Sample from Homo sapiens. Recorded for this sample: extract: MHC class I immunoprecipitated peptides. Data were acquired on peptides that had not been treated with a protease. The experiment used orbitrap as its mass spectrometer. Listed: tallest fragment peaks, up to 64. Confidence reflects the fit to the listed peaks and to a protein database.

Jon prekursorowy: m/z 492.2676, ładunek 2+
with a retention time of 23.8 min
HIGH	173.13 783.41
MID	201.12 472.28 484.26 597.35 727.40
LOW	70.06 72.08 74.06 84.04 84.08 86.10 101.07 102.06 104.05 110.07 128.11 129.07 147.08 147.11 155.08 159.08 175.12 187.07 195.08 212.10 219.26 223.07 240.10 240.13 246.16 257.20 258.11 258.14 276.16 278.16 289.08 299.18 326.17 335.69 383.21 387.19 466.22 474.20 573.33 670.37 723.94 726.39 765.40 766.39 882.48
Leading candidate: TVGEITHAR 99%
Formula: C41H70N14O14; Mass error: +1.1 ppm; Intensity explained: 77%; Bond coverage: 8 of 8; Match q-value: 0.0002; From protein: Metaxin-2 (MTX2, O75431); Residues: 136-144; Measured neutral mass: 982.521 Da; Order not fixed by the main ion series: none
Peak labels: 175.12: y1 | 246.16: y2 | 383.21: y3 | 484.26: y4 | 597.35: y5 | 299.18: y5^2 | 726.39: y6 | 783.41: y7 | 882.48: y8 | 201.12: b2 | 258.14: b3 | 387.19: b4 | 765.40: y7-18 | 766.39: y7-17 | 240.13: b3-18 | 74.06: a1 | 173.13: a2 | 159.08: int GE-28 | 187.07: int GE | 72.08: imm(V) | 84.04: imm(E-18) | 86.10: imm(L/I) | 102.06: imm(E) | 110.07: imm(H)